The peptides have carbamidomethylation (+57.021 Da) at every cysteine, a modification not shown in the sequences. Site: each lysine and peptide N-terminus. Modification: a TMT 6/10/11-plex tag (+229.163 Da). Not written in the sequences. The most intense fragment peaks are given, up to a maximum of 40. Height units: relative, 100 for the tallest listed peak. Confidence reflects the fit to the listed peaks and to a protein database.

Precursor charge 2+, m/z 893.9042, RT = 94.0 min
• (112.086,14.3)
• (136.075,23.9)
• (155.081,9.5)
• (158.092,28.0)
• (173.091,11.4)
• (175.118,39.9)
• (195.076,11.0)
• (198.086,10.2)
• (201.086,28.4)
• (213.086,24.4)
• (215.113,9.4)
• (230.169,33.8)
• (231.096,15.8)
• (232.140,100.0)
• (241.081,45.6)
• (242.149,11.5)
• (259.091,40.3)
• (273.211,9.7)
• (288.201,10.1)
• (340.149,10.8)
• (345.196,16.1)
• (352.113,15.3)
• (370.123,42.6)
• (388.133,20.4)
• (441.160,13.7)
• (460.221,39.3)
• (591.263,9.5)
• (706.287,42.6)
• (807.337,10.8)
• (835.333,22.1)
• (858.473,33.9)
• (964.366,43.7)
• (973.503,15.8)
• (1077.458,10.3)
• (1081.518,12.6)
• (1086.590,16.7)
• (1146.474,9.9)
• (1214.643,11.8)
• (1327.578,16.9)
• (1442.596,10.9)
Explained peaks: 232.140 -> y2; 241.081 -> internal EE-18; 964.366 -> b6; 706.287 -> b4; 259.091 -> internal EE; 175.118 -> y1; 460.221 -> b2; 230.169 -> cleaved tag; 158.092 -> y1-17; 136.075 -> Y immonium; 835.333 -> b5; 1327.578 -> y11; 345.196 -> b1; 231.096 -> internal EE-28; 112.086 -> R-17 immonium; 1081.518 -> y9; 1442.596 -> y12; 807.337 -> a5; 1077.458 -> b7; 1146.474 -> b8-18; 591.263 -> b3; 215.113 -> y2-17
Top candidate: DDMDEEISIYDGR
Est. probability: 99%
Other contenders: -
Calculated monoisotopic mass: 1785.7930 Da
Precursor error: +0.5 ppm
Share of listed intensity explained: 66%
Backbone bonds with an ion: 9 of 12
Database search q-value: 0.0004
From protein: Calmegin (CLGN, O14967)
Protein positions: 82-94
Species: Homo sapiens
Neutral mass: 1785.794 Da

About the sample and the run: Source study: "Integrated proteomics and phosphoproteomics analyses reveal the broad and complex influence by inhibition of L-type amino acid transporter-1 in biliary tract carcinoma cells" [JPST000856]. The material is from Homo sapiens. Sample conditions: strain: KKU-100; material: biliary tract cancer cells; extract: whole proteome. Peptides were generated by digestion with trypsin. Spectra from Q Exactive.